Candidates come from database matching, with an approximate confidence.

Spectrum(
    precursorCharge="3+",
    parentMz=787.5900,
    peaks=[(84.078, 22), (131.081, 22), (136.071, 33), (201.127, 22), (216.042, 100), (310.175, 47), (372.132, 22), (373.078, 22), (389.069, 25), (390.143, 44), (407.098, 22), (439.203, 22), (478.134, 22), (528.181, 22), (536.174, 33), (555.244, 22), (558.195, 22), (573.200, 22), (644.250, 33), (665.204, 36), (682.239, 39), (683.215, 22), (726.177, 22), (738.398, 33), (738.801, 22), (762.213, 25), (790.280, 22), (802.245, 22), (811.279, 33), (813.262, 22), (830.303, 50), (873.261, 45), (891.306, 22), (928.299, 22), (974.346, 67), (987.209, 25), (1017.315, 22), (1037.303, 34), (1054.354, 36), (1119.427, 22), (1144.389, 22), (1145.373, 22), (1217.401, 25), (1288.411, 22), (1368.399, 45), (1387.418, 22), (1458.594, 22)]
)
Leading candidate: ASNKY[+79.9663]GEY[+79.9663]AY[+79.9663]YEYEY[+79.9663]K - 80%; ASNKY[+79.9663]GEY[+79.9663]AY[+79.9663]YEY[+79.9663]EYK - 10%
Neutral mass: 2359.748 Da
Fragment annotation (first sequence): 390.14 (y2), 682.24 (y4), 811.28 (y5), 974.35 (y6), 1217.40 (y7), 1288.41 (y8), 1145.37 (y15²⁺), 644.25 (b5), 830.30 (b7), 1144.39 (b9), 1387.42 (b10), 372.13 (y2-H2O), 131.08 (a2), 558.20 (int(KY[+79.9663]GE)), 216.04 (imm(Y(ph)))

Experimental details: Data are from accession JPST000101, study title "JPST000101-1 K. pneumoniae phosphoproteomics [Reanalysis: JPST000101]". Source organism: Klebsiella pneumoniae. Recorded for this sample: extract: phosphopeptide enrichment. Proteins were subjected to digestion with trypsin. Instrument of acquisition: TripleTOF 5600.